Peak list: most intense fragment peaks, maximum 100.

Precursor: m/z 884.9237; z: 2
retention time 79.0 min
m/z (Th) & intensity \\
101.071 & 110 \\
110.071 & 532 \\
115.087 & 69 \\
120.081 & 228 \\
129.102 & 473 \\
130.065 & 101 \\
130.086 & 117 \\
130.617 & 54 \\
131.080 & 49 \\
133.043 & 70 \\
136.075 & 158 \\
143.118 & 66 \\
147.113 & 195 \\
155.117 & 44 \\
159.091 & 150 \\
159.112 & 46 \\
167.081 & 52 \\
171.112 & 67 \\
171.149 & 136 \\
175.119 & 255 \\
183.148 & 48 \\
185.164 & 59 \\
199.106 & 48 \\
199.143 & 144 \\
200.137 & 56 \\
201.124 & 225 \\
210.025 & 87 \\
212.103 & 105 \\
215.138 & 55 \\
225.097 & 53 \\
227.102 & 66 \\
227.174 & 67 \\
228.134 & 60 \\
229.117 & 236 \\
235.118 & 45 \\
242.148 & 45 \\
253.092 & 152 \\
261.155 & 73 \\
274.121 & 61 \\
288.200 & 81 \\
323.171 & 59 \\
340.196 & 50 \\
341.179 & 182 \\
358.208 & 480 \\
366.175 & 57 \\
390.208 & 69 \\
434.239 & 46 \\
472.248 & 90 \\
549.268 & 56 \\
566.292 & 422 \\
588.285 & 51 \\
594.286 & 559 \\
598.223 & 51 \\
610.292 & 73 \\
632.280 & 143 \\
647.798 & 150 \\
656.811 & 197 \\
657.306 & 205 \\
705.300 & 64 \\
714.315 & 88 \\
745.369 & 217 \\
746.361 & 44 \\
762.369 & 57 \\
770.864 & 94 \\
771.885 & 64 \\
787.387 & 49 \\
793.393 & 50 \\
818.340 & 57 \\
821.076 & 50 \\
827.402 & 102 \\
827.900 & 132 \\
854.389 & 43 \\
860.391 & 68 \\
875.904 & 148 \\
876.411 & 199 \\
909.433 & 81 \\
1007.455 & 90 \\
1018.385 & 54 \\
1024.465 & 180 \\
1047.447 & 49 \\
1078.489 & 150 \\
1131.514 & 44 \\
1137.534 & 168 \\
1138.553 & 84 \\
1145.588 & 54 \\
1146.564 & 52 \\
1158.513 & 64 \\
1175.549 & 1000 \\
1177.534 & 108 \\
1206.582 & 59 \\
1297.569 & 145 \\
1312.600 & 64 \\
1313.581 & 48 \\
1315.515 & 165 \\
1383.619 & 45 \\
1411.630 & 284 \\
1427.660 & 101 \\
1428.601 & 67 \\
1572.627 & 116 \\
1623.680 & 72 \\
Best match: DLLDHPAFDIC[Carbamidomethyl]NPNK (prob. 99%)
PTMs: carbamidomethylation on C11; Monoisotopic mass: 1767.8250 Da; Error: +4.4 ppm; Explained intensity: 66%; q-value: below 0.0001; Source protein: Peptidase M1 leukotriene A4 hydrolase/aminopeptidase C-terminal domain-containing protein (AXG93_3102s1340, A0A176W8A8); Taxon: Marchantia polymorpha; Measured neutral mass: 1767.833 Da; Stretches of unproven order: none
Fragment annotation:
1175.549 → y10
594.286 → b5
110.071 → Imm-H
358.208 → y3
129.102 → y1-H2O
566.292 → a5
1411.630 → b12
229.117 → b2
120.081 → Imm-F
201.124 → a2
745.369 → y6
876.411 → precursor-NH3++
656.811 → y11++
147.113 → y1
341.179 → y3-NH3
1024.465 → b9
253.092 → internal DH
647.798 → y11-H2O++
1078.489 → y9
875.904 → precursor-H2O++
1297.569 → b11
632.280 → y5
827.900 → y14++ isotope
130.086 → y1-NH3
212.103 → internal NP
827.402 → y14++
1427.660 → y12
770.864 → y13++
1007.455 → y8
472.248 → y4
714.315 → y12++
909.433 → b8
261.155 → y2
133.043 → Imm-C(cam)
860.391 → y7
227.174 → internal LL
1312.600 → y11
1158.513 → y10-NH3
274.121 → internal IC[Carbamidomethyl]
762.369 → b7
366.175 → internal LDH
225.097 → internal DH-CO
588.285 → y10++
340.196 → y3-H2O
235.118 → internal HP

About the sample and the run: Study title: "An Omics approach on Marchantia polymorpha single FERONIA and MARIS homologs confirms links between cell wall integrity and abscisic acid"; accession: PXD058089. Taxonomy: Marchantia polymorpha. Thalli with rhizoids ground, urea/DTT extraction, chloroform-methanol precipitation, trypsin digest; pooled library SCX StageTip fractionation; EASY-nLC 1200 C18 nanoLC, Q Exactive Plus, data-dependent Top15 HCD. The sample: run type: fraction series; material: thallus with rhizoids; pooled conditions: Tak-1, Tak-2, Mpfer-1, Mpmri-1; extract: strong cation exchange fractionation; fraction: SCX fraction 8. Protease: trypsin. Data were collected with HCD fragmentation on Q Exactive Plus.